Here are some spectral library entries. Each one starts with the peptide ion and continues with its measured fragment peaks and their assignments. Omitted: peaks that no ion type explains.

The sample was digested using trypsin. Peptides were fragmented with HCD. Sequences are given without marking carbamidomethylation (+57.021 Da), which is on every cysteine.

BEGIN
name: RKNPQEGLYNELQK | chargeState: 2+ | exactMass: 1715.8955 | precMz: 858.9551
m/e        rel. int.  label
101.072    16.2       imm(Q)
129.103    73.1       y1-H2O
130.087    34.0       y1-NH3
136.076    49.4       imm(Y)
147.113    53.4       y1
257.161    69.1       y2-H2O
258.145    100.0      y2-NH3
275.172    63.4       y2
285.205    9.4        b2
355.161    10.5       int(PQE)
357.176    27.7       int(NEL)
388.256    65.9       y3
399.247    49.3       b3
624.359    16.4       b5
631.341    31.9       y5
656.818    14.6       b11-NH3(2+)
665.332    45.9       b11(2+)
713.365    13.3       b12-NH3(2+)
721.876    31.3       b12(2+)
753.403    63.8       b6
777.389    11.7       y6-NH3
785.901    15.0       b13(2+)
810.427    11.3       b7
849.957    11.5       parent-H2O(2+)
850.442    84.7       parent-NH3(2+)
923.507    33.8       b8
964.514    12.9       y8
1058.571   9.9        a9
1086.570   59.2       b9
1200.618   30.4       b10
1301.661   35.2       a11
1312.637   9.8        b11-NH3
1318.672   35.9       y11
1329.657   96.9       b11
1414.740   30.5       a12
1442.737   68.7       b12
1570.797   12.3       b13
END
Probability correct: 99%

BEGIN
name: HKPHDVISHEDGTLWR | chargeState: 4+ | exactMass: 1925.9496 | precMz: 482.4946
m/e        rel. int.  label
102.056    12.6       imm(E)
110.072    100.0      imm(H)
158.093    4.2        y1-NH3
159.092    10.3       imm(W)
175.119    39.0       y1
250.640    24.2       b4(2+)
266.162    5.3        b2
308.154    11.7       b5(2+)
344.171    8.3        y2-NH3
350.147    2.7        int(PHD)
357.689    11.2       b6(2+)
361.198    12.4       y2
363.214    9.3        b3
414.230    2.8        b7(2+)
449.214    9.0        int(PHDV)
457.748    7.1        b8(2+)
469.170    2.7        int(SHED)
474.284    11.9       y3
507.246    5.4        y8(2+)
550.760    5.0        y9(2+)
562.301    15.1       int(PHDVI)
575.329    8.9        y4
632.353    25.8       y5
747.378    22.7       y6
858.413    6.8        y7-H2O
876.421    16.2       y7
1100.514   6.2        y9
END
Probability correct: 99%